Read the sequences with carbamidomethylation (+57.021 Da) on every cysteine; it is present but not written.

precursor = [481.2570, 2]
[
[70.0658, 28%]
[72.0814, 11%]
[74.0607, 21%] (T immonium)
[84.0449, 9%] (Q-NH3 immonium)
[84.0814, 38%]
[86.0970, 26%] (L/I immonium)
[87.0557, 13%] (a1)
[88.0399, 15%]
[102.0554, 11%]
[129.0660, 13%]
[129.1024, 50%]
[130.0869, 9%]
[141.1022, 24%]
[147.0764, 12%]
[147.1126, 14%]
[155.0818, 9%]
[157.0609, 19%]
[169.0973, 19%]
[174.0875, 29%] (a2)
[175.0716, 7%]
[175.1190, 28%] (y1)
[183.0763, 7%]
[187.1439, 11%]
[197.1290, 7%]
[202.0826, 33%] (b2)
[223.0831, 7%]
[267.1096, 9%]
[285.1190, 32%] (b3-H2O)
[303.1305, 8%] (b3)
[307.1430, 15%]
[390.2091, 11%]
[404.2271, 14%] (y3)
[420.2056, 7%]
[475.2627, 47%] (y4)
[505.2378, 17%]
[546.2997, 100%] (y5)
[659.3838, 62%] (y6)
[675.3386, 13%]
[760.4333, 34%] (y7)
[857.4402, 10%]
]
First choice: NSTLAATQR - 99%
Molecular formula: C38H68N14O15 | Theoretical neutral mass: 960.4989 Da | Mass error: +0.6 ppm | Bonds covered: 6 of 8 | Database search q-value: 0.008 | Peptide ends: one end was not made by the enzyme | Stretches of unproven order: N1-S2, T7-Q8

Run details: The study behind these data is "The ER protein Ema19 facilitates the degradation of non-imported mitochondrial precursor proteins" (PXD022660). Organisms in this study: Chlamydomonas reinhardtii and Saccharomyces cerevisiae. Sample conditions: material: cell lysate; medium: full medium with 2% glucose; extract: GFP-Trap co-immunoprecipitation, on-bead tryptic digest. Protein digestion was performed with trypsin. The instrument used was Q Exactive HF. The software merged each recognised isotope cluster into one peak at charge 1.